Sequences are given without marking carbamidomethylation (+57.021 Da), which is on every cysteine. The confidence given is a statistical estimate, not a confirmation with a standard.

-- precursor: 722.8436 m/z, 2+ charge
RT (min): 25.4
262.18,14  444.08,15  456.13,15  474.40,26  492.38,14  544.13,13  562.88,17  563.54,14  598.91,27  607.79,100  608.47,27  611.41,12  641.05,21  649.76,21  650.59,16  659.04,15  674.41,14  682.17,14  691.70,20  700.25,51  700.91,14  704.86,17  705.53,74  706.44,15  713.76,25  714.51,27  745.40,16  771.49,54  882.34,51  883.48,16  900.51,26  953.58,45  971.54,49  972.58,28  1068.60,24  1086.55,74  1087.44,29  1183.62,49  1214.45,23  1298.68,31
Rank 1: MVKDAEAHATEDK (99%)
Calculated monoisotopic mass: 1443.6664 Da | Explained intensity: 63% | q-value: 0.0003 | Precursor neutral mass: 1443.673 Da | Stretches of unproven order: M1-V2, T10-E11
Interpreted peaks: y2 (262.18), y4 (492.38), y5 (563.54), y6 (700.25), y7 (771.49), y8 (900.51), y9 (971.54), y10 (1086.55), y10^2 (544.13), y11^2 (607.79), b4 (474.40), b6 (674.41), b7 (745.40), b9 (953.58), b11 (1183.62), b12 (1298.68), y10-H2O (1068.60), y11-H2O^2 (598.91), precursor-H2O^2 (713.76), y9+i (972.58), y10+i (1087.44)

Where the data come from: Conditions of this sample: material: root nodule bacteroids. Protease for the digest: trypsin. The peptide ions were fragmented by CID; the mass spectrometer was LTQ Orbitrap. Expect fragment mass errors of up to 0.5 m/z.